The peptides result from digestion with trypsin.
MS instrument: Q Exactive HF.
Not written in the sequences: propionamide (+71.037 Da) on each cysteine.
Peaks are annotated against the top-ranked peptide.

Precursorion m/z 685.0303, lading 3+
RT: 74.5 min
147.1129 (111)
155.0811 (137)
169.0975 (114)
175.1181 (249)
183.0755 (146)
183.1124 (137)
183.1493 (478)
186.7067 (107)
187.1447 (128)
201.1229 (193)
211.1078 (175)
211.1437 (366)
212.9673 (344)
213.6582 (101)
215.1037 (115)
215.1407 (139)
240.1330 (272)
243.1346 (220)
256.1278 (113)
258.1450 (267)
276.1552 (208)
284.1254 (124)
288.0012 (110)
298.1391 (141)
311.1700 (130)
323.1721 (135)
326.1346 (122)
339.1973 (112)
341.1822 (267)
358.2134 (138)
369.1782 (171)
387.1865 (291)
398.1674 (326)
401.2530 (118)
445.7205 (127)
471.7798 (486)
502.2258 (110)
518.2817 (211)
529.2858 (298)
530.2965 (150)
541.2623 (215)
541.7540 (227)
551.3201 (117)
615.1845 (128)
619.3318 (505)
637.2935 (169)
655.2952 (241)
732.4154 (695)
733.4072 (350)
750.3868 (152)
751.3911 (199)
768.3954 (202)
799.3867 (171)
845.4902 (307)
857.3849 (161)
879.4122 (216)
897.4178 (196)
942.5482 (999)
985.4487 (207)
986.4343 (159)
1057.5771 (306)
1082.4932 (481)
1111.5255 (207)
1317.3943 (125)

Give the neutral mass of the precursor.
With 1.00728 as the proton mass, (m/z − 1.00728) × 3 = 2052.069 Da.

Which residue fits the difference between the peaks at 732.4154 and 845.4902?
The observed gap, 113.0748, agrees with the residue mass of leucine or isoleucine (L/I), 113.0841.

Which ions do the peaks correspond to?
147.1129 is y1, 276.1552 is y2, 518.2817 is y4, 619.3318 is y5, 732.4154 is y6, 845.4902 is y7, 942.5482 is y8, 471.7798 is y8(2+), 1057.5771 is y9, 529.2858 is y9(2+), 258.1450 is b2, 211.1078 is b3(2+), 768.3954 is b6, 1111.5255 is b9, 387.1865 is y3-18, 240.1330 is b2-18, 284.1254 is b4-17(2+), 637.2935 is b5-18, 750.3868 is b6-18, 879.4122 is b7-18, 183.1493 is int(PL-28), 187.1447 is int(LT-28), 211.1437 is int(PL), 215.1037 is int(VD), 215.1407 is int(LT), 243.1346 is int(IE)

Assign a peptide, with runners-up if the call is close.
EKYYAIEVDPLLTIEEK - 99%

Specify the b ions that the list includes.
b2, b3, b6 and b9.

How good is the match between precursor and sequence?
We calculate m/z 685.0295, so the error is +1.2 ppm.

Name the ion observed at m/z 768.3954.
m/z 768.3954 is labelled b6, which refers to the first 6 residues (EKYYAI), charge 1+.

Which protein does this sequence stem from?
5'-nucleotidase (NT5C3A, A0AAA9TWP9), residues 124 to 140.